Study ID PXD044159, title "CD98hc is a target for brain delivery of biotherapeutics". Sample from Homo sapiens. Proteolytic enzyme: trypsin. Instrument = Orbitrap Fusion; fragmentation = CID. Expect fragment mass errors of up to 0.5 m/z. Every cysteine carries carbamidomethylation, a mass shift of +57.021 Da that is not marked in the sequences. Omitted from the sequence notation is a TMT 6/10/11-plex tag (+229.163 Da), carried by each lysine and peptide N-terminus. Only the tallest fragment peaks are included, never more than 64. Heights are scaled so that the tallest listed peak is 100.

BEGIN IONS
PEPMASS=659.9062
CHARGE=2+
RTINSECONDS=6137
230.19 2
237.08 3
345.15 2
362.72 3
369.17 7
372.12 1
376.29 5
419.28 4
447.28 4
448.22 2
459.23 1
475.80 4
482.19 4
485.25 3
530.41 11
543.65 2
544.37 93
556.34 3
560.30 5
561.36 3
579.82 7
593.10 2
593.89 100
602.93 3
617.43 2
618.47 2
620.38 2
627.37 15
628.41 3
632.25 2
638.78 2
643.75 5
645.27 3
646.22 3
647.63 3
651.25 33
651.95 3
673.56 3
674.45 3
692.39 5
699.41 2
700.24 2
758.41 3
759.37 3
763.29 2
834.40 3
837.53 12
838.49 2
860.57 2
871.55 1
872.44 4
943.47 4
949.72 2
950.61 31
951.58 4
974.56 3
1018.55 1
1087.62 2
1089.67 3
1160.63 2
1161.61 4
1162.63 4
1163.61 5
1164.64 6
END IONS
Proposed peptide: AAIAAPILHVN (99%)
Elemental formula: C58[13C]4H104N15[15N]O15
Theoretical neutral mass: 1317.7972 Da
Mass error: +0.5 ppm
Matched intensity: 68%
Cleavages seen: 7 of 10
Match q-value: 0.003
Source protein: Glutathione hydrolase 5 proenzyme (GGT5, P36269)
Species: Homo sapiens
Peptide ends: one end was not made by the enzyme
Ion assignments: b10++ = 593.89 | b9++ = 544.37 | precursor-H2O++ = 651.25 | b8 = 950.61 | b5 = 627.37 | b7 = 837.53 | y3 = 369.17 | y6 = 692.39 | y4 = 482.19 | b8 M+1 = 951.58 | b5 M+1 = 628.41 | b4 = 556.34 | b3 = 485.25 | y8 = 834.40 | b7 M+1 = 838.49 | b9 = 1087.62